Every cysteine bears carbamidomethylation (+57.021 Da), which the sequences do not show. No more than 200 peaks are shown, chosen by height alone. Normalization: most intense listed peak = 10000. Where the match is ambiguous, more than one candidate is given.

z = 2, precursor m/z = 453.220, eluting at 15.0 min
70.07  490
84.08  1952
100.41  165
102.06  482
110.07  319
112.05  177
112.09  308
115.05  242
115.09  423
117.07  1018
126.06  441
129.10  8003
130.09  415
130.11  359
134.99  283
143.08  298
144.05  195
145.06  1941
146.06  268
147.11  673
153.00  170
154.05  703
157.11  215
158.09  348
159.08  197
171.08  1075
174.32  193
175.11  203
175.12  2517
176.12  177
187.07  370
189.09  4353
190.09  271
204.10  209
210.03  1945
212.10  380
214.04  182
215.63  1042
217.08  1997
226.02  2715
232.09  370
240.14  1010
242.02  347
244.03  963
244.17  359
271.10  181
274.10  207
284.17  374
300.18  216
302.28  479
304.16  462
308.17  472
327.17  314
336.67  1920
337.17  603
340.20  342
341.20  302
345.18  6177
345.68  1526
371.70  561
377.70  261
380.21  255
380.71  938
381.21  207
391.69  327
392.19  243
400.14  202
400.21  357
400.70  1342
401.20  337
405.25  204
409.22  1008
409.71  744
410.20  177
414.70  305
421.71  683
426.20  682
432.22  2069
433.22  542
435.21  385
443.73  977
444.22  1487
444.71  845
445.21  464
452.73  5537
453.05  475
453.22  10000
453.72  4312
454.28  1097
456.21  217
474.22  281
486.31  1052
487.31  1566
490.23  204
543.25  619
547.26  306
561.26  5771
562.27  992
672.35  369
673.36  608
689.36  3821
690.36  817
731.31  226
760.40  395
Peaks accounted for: 175.12 (y1 +R), 304.16 (y2 +E), 432.22 (y3 +Q), 561.26 (y4 +E), 689.36 (y5 +K), 409.71 (y6^2+ +E), 217.08 (b2 +SE), 345.18 (b3 +K), 474.22 (b4 +E), 731.31 (b6 +QE), 157.11 (y1-H2O), 158.09 (y1-NH3), 543.25 (y4-H2O), 336.67 (y5-NH3^2+), 400.70 (y6-H2O^2+), 327.17 (b3-H2O), 456.21 (b4-H2O), 189.09 (a2), 444.22 (parent-H2O^2+), 444.71 (parent-NH3^2+), 453.22 (parent^2+), 84.08 (immonium K-NH3), 102.06 (immonium E), 112.09 (immonium R-NH3), 176.12 (y1 iso1), 190.09 (a2 iso1), 337.17 (y5-NH3^2+ iso1), 401.20 (y6-H2O^2+ iso1), 445.21 (parent-NH3^2+ iso1), 453.72 (parent^2+ iso1), 562.27 (y4 iso1), 690.36 (y5 iso1)
What it could be:
1. SEKEQER (almost certain, 99%)
Calculated monoisotopic mass: 904.4250 Da; Intensity explained: 52%; Backbone bonds with an ion: 6 of 6; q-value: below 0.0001; Organism: Ectocarpus siliculosus; Order not shown by the fragments: none

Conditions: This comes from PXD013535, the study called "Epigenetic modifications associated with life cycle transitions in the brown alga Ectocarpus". Sample organism: Ectocarpus siliculosus. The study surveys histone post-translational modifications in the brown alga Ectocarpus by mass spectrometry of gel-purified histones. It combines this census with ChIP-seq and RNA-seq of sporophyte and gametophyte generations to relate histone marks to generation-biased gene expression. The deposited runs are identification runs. Recorded for this sample: strain: Ec32; material: histones from isolated nuclei; extract: acid-extracted histones, SDS-PAGE gel band, protease digest. Enzyme: trypsin. How were the spectra acquired? On Q Exactive HF-X, using HCD.